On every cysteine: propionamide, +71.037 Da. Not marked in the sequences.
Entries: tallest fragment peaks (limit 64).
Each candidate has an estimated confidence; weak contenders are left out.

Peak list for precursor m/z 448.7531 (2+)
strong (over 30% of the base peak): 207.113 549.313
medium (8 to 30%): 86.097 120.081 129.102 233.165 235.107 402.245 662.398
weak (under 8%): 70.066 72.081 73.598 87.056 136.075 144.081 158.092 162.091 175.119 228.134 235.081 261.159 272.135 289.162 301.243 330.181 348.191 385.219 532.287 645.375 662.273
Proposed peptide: SFLFINR
Chance of being right: 99%
Not ruled out: -
Molecular formula: C43H65N11O10
Error: +0.1 ppm
Share of listed intensity explained: 91%
Backbone bonds with an ion: 5 of 6
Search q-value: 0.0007
From protein: Large ribosomal subunit protein eL24-related N-terminal domain-containing protein (PANT1444_LOCUS14943, A0A7S0EZX2)
Neutral mass: 895.492 Da
Stretches of unproven order: S1-F2
Matched peaks: 207.11 is a2 | 549.31 is y4 | 86.10 is Imm-L/I | 235.11 is b2 | 662.40 is y5 | 120.08 is Imm-F | 402.25 is y3 | 233.17 is internal FL-28 | 175.12 is y1 | 272.14 is y2-17 | 261.16 is internal FL | 87.06 is Imm-N | 289.16 is y2 | 348.19 is b3 | 385.22 is y3-17 | 532.29 is y4-17 | 330.18 is b3-18 | 158.09 is y1-17 | 645.38 is y5-17 | 228.13 is internal IN

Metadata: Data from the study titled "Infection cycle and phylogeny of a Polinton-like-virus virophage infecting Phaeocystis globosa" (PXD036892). Sample details: method: Q Exactive HF. Proteins were proteolysed with trypsin. Fragmented by HCD.